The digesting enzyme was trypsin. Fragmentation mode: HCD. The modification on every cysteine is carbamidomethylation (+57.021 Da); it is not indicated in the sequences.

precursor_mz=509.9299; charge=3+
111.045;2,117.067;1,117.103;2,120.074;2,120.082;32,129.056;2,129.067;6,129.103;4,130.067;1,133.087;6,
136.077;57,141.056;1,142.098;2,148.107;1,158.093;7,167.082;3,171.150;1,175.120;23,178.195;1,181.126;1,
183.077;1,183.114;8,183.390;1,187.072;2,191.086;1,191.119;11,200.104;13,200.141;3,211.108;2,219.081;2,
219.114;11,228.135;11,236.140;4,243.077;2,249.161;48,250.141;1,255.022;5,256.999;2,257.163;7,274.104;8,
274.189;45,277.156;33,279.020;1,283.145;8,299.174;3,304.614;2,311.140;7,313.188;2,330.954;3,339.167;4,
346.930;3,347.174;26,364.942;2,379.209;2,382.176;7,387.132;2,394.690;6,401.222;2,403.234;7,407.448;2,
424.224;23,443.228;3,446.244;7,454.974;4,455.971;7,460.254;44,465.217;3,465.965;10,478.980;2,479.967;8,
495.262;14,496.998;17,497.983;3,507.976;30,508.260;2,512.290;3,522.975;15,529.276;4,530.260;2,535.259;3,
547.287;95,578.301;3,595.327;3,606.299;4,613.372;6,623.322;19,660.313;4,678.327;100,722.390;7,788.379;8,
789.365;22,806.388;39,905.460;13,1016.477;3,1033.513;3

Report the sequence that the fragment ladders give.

The neutral mass calculated from the precursor m/z 509.9299 and charge 3+ is 1526.768 Da.

y ladder (C-terminus first), start = water + proton (19.018):
y1 175.120: +156.102 = R
y2 274.189: +99.069 = V
y3 403.234: +129.045 = E
y4 460.254: +57.020 = G
y5 547.287: +87.033 = S
y6 678.327: +131.040 = M
y7 806.388: +128.061 = Q
y8 905.460: +99.072 = V
y9 1033.513: +128.053 = Q
End of the y ladder to MH+: 494.26 = an open gap

With a proton (1.007) as the starting point, the b ladder from the N-terminus reads:
b2 277.156: +276.149 = a gap that could be L/I + Y
b3 424.224: +147.068 = F
b4 495.262: +71.038 = A
b5 623.322: +128.060 = Q
b6 722.390: +99.068 = V

These steps get as far as <276.149>FAQVQMSGEVR, leaving the gaps open.

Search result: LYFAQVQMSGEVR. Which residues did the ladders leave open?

276.149 = LY (calculated 276.147)
The whole peptide comes to 1526.755 Da, against 1526.768 measured.

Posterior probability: 99%
Peak assignments: 120.082 is Imm-F, 136.077 is Imm-Y, 158.093 is y1-NH3, 175.120 is y1, 187.072 is int. GE, 191.086 is int. MS-CO, 191.119 is int. FA-CO, 200.104 is int. AQ, 200.141 is int. QV-CO, 219.081 is int. MS, 219.114 is int. FA, 228.135 is int. QV, 249.161 is a2, 257.163 is y2-NH3, 274.104 is int. SGE, 274.189 is y2, 277.156 is b2, 283.145 is int. YF-CO, 299.174 is int. AQV, 311.140 is int. YF, 347.174 is int. FAQ, 382.176 is int. YFA, 394.690 is y7-H2O²⁺, 403.234 is y3, 424.224 is b3, 443.228 is y4-NH3, 446.244 is int. FAQV, 460.254 is y4, 495.262 is b4, 508.260 is y9-H2O²⁺, 529.276 is y5-H2O, 530.260 is y5-NH3, 547.287 is y5, 595.327 is a5, 606.299 is b5-NH3, 623.322 is b5, 660.313 is y6-H2O, 678.327 is y6, 722.390 is b6, 788.379 is y7-H2O, 789.365 is y7-NH3, 806.388 is y7, 905.460 is y8, 1033.513 is y9